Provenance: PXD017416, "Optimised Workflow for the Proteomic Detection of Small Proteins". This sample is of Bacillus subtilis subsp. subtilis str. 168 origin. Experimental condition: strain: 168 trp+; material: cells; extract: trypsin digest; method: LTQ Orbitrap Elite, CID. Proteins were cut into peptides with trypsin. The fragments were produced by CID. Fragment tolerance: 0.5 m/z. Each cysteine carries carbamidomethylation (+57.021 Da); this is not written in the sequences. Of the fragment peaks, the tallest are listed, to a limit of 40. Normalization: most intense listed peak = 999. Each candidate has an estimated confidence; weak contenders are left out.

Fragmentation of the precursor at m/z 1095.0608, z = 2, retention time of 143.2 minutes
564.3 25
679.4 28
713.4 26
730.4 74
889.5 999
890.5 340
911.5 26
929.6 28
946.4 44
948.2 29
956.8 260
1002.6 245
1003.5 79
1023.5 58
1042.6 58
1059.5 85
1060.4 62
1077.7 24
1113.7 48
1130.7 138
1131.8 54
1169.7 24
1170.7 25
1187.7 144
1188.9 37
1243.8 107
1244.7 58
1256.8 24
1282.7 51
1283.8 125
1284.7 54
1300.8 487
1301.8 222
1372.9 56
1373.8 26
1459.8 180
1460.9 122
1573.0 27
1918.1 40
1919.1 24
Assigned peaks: {"y4+": 564.3, "y5+": 679.4, "y7+": 889.5, "y8+": 1002.6, "y9+": 1130.7, "y10+": 1243.8, "y11+": 1372.9, "y12+": 1459.8, "y13+": 1573.0, "y16++": 956.8, "b8+": 946.4, "b9+": 1059.5, "b10+": 1187.7, "b11+": 1300.8, "b16+": 1918.1, "y9-NH3+": 1113.7, "b6-NH3+": 713.4, "b8-NH3+": 929.6, "b9-NH3+": 1042.6, "b10-H2O+": 1169.7, "b10-NH3+": 1170.7, "b11-H2O+": 1282.7, "b11-NH3+": 1283.8, "y7+ isotope": 890.5, "y8+ isotope": 1003.5, "b9+ isotope": 1060.4, "y9+ isotope": 1131.8, "y10+ isotope": 1244.7, "b11-NH3+ isotope": 1284.7, "b11+ isotope": 1301.8, "y11+ isotope": 1373.8, "y12+ isotope": 1460.9, "b16+ isotope": 1919.1}
Sequence: NYPELISELQIPLDEYPR [secure]
PTMs: none
Calculated monoisotopic mass: 2188.1052 Da
Explained intensity: 94%
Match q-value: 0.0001
Protein's organism: Bacillus subtilis